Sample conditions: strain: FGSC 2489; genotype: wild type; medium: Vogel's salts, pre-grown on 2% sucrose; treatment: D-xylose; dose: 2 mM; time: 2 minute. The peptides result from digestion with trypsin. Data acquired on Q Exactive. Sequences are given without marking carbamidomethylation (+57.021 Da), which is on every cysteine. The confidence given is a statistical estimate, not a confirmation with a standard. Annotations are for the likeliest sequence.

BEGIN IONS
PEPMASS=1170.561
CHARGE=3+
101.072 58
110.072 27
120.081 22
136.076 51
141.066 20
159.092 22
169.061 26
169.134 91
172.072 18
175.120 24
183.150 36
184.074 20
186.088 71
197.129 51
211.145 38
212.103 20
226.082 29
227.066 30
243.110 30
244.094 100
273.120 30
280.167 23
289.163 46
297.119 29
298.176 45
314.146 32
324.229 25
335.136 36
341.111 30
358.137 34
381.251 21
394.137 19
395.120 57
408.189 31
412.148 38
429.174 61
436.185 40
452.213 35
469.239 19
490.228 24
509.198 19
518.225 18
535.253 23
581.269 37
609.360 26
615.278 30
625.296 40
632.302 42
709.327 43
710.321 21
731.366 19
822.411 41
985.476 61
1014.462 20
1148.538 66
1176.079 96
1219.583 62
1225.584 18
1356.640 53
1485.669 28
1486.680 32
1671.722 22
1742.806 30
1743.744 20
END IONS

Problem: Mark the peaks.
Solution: 175.120 (y1); 289.163 (y2); 581.269 (y4); 709.327 (y5); 822.411 (y6); 985.476 (y7); 1148.538 (y8); 1219.583 (y9); 1356.640 (y10); 1485.669 (y11); 1742.806 (y13); 1014.462 (y16 2+); 1176.079 (y19 2+); 186.088 (b2); 314.146 (b3); 429.174 (b4); 625.296 (b6); 169.061 (b2-NH3); 297.119 (b3-NH3); 412.148 (b4-NH3); 509.198 (b5-NH3); 169.134 (internal PV-CO); 172.072 (internal GN); 183.150 (internal PL-CO); 197.129 (internal PV); 211.145 (internal PL); 243.110 (internal NQ); 244.094 (internal QD); 273.120 (internal TGN); 280.167 (internal PVT-H2O); 298.176 (internal PVT); 324.229 (internal PLL); 335.136 (internal GNY); 358.137 (internal NQD); 381.251 (internal PLLG); 436.185 (internal TGNY); 469.239 (internal PVTGN); 609.360 (internal PLLGID); 632.302 (internal PVTGNY); 101.072 (imm. Q); 110.072 (imm. H); 136.076 (imm. Y); 159.092 (imm. W); 1486.680 (y11 M+1)

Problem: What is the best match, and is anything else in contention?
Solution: ANQDPVTGNYVPLLGIDAWEHAYYLQYENR - firm

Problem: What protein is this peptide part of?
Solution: Superoxide dismutase (NCU09560, V5IKH7), residues 204 to 233.

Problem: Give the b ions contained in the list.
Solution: b2, b3, b4 and b6.